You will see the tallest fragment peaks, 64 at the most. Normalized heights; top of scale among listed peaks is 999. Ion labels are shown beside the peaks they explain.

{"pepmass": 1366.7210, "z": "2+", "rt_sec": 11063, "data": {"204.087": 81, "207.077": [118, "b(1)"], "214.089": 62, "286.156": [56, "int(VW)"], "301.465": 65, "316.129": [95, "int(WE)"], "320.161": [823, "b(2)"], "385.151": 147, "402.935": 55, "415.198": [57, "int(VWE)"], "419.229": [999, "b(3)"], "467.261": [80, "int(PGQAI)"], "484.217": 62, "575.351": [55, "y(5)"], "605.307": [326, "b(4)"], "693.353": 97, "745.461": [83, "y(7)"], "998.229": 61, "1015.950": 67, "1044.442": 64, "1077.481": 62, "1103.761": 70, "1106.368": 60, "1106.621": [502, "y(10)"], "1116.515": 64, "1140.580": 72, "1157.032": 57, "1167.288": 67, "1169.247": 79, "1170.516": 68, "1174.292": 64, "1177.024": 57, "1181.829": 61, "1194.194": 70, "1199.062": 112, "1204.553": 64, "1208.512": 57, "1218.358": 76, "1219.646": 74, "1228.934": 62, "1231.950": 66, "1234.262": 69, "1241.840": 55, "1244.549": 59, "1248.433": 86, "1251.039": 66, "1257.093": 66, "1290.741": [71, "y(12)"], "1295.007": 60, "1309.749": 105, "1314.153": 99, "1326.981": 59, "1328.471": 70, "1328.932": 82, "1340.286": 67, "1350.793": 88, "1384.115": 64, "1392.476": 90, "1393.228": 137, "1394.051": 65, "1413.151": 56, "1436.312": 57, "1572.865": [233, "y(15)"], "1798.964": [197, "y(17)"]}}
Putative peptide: [Carbamyl]-YLVWESLPEPGQAIPTYAVTSVLR [0.40]; else other [0.60]
Precursor neutral mass: 2731.427 Da

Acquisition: Sample: Sus scrofa domesticus. Enzyme used for proteolysis: trypsin. Spectra were recorded on Q Exactive HF using HCD fragmentation.